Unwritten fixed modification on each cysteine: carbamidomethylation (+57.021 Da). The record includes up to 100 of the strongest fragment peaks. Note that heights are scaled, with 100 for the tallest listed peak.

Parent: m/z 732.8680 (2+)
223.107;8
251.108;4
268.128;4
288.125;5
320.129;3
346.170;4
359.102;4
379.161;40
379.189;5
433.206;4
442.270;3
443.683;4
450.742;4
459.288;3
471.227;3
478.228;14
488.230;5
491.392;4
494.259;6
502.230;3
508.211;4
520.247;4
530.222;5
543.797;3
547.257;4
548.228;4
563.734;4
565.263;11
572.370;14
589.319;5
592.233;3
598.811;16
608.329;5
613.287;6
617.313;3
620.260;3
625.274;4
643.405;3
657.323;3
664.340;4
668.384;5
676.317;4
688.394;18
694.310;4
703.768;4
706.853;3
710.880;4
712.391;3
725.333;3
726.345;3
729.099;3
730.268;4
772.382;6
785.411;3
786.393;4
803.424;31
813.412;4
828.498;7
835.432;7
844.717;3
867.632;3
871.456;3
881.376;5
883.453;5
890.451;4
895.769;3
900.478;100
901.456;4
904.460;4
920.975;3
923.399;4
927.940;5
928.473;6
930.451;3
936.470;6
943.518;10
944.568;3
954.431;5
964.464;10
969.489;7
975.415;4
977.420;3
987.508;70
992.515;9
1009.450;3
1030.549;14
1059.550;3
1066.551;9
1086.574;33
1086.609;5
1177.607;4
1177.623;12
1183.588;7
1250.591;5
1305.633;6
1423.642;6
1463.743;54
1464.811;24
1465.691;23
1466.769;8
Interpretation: ASEFSDGQALQALK
Estimated confidence: likely, 80%
Peak assignments: y4+ at 459.288, y5+ at 572.370, y6+ at 643.405, y8+ at 828.498, y9+ at 943.518, y10+ at 1030.549, y11+ at 1177.623, y11++ at 589.319, b3+ at 288.125, y4-NH3+ at 442.270

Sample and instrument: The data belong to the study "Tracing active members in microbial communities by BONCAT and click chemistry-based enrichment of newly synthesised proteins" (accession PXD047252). Organisms in this study: Saccharomyces cerevisiae and Escherichia coli str. K-12 substr. W3110. The sample: extract: newly synthesised protein eluate (amino acid-blocked streptavidin beads). Peptides were generated by digestion with trypsin. The measurements were made on Bruker Daltonics timsTOF series.